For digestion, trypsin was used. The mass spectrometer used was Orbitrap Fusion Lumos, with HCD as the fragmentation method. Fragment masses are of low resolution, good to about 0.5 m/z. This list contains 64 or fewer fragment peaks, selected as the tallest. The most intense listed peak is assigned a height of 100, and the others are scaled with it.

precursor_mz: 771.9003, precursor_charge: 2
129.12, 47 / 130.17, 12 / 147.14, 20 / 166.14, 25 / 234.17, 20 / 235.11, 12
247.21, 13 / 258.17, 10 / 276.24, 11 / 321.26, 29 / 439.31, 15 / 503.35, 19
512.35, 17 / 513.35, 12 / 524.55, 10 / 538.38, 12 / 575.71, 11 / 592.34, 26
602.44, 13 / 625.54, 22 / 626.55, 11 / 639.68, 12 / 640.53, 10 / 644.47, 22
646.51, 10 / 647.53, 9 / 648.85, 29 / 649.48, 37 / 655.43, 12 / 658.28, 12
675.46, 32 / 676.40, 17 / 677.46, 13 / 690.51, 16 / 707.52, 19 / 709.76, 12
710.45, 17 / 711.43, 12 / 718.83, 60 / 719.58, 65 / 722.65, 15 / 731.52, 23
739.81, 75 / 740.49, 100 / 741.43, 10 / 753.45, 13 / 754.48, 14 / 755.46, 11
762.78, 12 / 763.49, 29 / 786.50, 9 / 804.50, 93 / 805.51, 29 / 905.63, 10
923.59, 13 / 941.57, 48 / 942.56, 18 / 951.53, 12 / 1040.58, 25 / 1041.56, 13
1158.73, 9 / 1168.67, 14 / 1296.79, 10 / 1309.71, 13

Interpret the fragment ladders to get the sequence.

The precursor appears at m/z 771.9003 with charge 2+; its neutral mass is 1541.786 Da.

y series, C-terminal residue first, counted from water plus a proton (19.018):
y1 147.14: +128.12 = K/Q
y2 234.17: +87.03 = S
y3 321.26: +87.09 = S
y? 592.34: +271.08 = a gap (could be D + R, in either order)
y? 707.52: +115.18 = D
y? 804.50: +96.98 = P
y? 941.57: +137.07 = H
y? 1040.58: +99.01 = V
y? 1168.67: +128.09 = K/Q
y? 1296.79: +128.12 = K/Q
Remaining mass between the last y ion and MH+: 246.00 = a gap (could be D + M, or F + V, or M(+15.99) + V, in either order)

b ions read from the N-terminal end; the starting point is a proton (1.007):
b2 247.21: +246.20 = a gap (could be D + M, or F + V, or M(+15.99) + V, in either order)
b4 503.35: +256.14 = a gap consistent with K/Q + K/Q
b5 602.44: +99.09 = V
b? 951.53: +349.09 = a gap (could be W + Y, in either order)
b? 1309.71: +358.18 = an unassigned stretch
From the final b ion to the full peptide (MH+, water subtracted): 215.07 = a gap (could be K/Q + S, or N + T, in either order)

Partial sequence: [246.20 Da](K/Q)(K/Q)VHPD[271.08 Da]SS(K/Q).

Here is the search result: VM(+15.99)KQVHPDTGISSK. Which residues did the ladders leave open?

The gap of 246.20 is VM(+15.99), calculated 246.104.
The gap of 271.08 is TGI, calculated 271.153.
The peptide's calculated mass is 1541.787 Da.

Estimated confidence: 0.99
Peak annotations: 147.14 y1 | 234.17 y2 | 321.26 y3 | 592.34 y6 | 707.52 y7 | 804.50 y8 | 941.57 y9 | 1040.58 y10 | 1168.67 y11 | 1296.79 y12 | 722.65 y13²⁺ | 247.21 b2 | 503.35 b4 | 602.44 b5 | 951.53 b8 | 1309.71 b12 | 655.43 b12²⁺ | 129.12 y1-H2O | 786.50 y8-H2O | 923.59 a8 or y9-H2O | 805.51 y8+i | 942.56 y9+i | 1041.56 y10+i